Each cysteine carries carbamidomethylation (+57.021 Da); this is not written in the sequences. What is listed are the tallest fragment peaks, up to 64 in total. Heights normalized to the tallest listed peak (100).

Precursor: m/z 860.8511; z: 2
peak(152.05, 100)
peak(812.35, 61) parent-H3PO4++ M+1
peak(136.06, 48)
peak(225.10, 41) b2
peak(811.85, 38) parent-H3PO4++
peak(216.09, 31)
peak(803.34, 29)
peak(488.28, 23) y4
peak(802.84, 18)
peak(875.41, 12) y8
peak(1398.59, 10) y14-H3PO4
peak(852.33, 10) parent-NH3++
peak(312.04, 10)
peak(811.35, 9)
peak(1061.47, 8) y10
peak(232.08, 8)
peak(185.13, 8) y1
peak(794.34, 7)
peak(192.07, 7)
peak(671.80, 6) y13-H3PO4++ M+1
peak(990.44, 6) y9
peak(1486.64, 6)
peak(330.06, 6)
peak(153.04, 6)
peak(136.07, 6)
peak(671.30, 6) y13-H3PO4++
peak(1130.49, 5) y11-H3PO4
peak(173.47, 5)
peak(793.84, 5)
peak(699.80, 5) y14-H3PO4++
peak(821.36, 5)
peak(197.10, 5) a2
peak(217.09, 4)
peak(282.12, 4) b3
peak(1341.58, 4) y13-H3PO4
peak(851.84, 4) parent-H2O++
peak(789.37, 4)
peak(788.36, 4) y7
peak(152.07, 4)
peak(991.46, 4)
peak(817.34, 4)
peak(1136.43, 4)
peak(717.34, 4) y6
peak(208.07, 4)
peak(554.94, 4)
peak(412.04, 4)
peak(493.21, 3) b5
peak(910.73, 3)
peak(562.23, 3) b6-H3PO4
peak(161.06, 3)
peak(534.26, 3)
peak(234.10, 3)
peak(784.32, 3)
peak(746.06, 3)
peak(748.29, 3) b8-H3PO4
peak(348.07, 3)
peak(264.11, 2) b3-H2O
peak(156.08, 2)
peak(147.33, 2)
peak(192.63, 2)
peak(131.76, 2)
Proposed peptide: HSGPNS[Phospho]ADSANDGFVR[Label:13C(6)15N(4)] (very high)
Theoretical neutral mass: 1719.6878 Da; Mass error: -0.1 ppm; Explained intensity: 43%; Measured neutral mass: 1719.688 Da; Order not shown by the fragments: H1-S2, P4-N5, N11-D12, G13-V15

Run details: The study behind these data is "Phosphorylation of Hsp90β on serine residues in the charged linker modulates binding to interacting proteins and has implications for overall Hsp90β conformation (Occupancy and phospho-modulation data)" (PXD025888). Sample species: Homo sapiens. Note that the instrument was Orbitrap Fusion.